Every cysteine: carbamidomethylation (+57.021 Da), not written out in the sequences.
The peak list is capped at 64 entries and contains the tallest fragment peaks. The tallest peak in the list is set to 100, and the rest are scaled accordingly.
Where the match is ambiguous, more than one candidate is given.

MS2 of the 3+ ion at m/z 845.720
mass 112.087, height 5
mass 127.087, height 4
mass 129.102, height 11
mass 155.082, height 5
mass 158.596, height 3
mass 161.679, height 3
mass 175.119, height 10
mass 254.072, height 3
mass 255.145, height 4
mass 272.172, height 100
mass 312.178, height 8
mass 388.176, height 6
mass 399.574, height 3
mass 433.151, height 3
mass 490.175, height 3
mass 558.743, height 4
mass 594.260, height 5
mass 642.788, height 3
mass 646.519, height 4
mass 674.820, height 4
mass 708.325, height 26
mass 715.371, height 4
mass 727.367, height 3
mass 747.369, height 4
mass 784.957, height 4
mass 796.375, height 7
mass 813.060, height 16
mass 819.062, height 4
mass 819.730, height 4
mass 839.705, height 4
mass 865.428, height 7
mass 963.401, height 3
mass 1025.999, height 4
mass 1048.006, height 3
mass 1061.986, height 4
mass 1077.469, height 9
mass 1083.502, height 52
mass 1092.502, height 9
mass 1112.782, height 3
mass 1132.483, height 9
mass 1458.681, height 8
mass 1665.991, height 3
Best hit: no confident match

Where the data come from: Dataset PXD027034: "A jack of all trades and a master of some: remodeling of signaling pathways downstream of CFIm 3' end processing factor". The sample analysed here came from Homo sapiens. Recorded for this sample: material: cultured cells (cell line). The experiment used Q Exactive HF as its mass spectrometer.